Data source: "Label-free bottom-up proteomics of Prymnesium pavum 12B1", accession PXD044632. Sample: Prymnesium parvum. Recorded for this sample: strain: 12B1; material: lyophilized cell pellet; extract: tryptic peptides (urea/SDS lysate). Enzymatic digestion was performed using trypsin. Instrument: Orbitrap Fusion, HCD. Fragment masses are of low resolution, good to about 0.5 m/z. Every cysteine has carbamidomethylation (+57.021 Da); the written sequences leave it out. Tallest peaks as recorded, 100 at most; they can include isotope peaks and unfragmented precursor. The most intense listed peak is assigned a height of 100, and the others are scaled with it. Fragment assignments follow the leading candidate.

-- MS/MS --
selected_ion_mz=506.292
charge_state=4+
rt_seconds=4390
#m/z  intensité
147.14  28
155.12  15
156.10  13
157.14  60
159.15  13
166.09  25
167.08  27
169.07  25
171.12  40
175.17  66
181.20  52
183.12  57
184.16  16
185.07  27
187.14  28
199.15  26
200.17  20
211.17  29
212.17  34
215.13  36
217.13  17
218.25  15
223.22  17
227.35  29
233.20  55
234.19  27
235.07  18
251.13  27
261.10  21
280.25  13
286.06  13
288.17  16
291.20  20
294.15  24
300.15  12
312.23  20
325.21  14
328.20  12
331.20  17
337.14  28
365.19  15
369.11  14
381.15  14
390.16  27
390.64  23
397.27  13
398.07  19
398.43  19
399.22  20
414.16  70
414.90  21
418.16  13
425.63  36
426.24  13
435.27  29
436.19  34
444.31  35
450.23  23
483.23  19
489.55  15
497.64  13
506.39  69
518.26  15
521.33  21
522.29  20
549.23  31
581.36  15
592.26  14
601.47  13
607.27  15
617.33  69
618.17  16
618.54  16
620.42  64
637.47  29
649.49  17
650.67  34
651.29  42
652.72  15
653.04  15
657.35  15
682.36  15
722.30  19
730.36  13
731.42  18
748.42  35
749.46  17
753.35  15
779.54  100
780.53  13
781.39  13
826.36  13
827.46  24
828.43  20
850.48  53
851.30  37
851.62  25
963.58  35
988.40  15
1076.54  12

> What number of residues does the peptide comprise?
The peptide is 20 residues long.

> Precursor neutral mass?
(m/z − 1.00728) × 4 = 2021.139 Da.

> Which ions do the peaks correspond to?
175.17: y1 +R; 331.20: y3 +GV; 444.31: y4 +L; 581.36: y5 +H; 682.36: y6 +T; 779.54: y7 +P; 850.48: y8 +A; 963.58: y9 +L; 157.14: b2 +VG; 365.19: b4 +AH; 183.12: b4++; 436.19: b5 +A; 549.23: b6 +L; 620.42: b7 +A; 748.42: b8 +Q; 731.42: b8-NH3; 827.46: b9-H2O; 425.63: y12+++ or y8++; 749.46: b8 M+1; 780.53: y7 M+1; 851.30: y8 M+1

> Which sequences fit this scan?
1. VGAHALAQPTLLAPTHLGVR - confident, 99%

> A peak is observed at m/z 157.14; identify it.
m/z 157.14 is labelled b2, which refers to the first 2 residues (VG), charge 1+.

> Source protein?
S1 motif domain-containing protein (AB1Y20_000210, A0AB34K8C1), residues 1104 to 1123.